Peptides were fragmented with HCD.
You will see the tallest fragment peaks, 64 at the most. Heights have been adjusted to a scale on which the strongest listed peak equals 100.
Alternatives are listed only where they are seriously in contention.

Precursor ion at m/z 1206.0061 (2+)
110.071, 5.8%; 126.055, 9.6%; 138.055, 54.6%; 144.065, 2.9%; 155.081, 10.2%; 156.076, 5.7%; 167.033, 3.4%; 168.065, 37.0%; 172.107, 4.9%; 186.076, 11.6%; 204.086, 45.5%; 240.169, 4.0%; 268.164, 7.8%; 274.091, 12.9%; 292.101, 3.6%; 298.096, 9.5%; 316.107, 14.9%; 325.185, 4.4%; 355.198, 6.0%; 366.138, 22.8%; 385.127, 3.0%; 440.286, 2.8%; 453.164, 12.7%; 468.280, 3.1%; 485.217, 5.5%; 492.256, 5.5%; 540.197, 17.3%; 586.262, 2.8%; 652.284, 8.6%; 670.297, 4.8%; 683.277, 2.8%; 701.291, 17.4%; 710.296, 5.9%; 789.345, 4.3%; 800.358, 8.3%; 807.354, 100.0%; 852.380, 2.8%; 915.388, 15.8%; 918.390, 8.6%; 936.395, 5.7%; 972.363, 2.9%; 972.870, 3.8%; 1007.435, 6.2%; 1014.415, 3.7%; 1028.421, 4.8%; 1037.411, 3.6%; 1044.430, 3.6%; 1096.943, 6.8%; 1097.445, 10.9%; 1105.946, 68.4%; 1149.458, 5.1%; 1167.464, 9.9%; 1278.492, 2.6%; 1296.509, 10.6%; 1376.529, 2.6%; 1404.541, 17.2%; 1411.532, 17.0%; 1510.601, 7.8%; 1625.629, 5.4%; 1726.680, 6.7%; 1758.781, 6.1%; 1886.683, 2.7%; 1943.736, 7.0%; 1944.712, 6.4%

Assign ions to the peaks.
y1 +H	156.08
y2 +C[+57.0215]	316.11
y3 +H	453.16
y4 +S	540.20
y6 +GL	710.30
y7 +P	807.35
y8 +E	936.40
y9 +A	1007.44
y10 +C[+57.0215]	1167.46
y11 +E	1296.51
y12 +D	1411.53
y13 +V	1510.60
y14 +D	1625.63
y15 +T	1726.68
y17 +GC[+57.0215]	1943.74
y17++	972.36
y20++ +PGL	1105.95
y21++ +S	1149.46
b4	355.20
b5 +L	468.28
y2-H2O	298.10
y7-H2O	789.35
y8-H2O	918.39
y11-H2O	1278.49
y20-H2O++	1096.94
a5	440.29
internal-PG	155.08
internal-PGL	268.16
internal-PGLG	325.19
internal-SHC[+57.0215]	385.13
internal-PGLGC[+57.0215]	485.22
internal-PGLSH	492.26
internal-PGLGC[+57.0215]T	586.26
internal-PGLSHC[+57.0215]	652.28
imm H	110.07
y17++ isotope	972.87
y20-H2O++ isotope	1097.45

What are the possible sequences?
1) LSPGLGC[+57.0215]TDVDEC[+57.0215]AEPGLSHC[+57.0215]H | almost certain, 99%

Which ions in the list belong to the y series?
y1, y2, y3, y4, y6, y7, y8, y9, y10, y11, y12, y13, y14, y15, y17, y20 and y21.

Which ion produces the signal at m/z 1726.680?
Identity of m/z 1726.680: y15 - the last 15 residues (TDVDECAEPGLSHCH), charge 1+.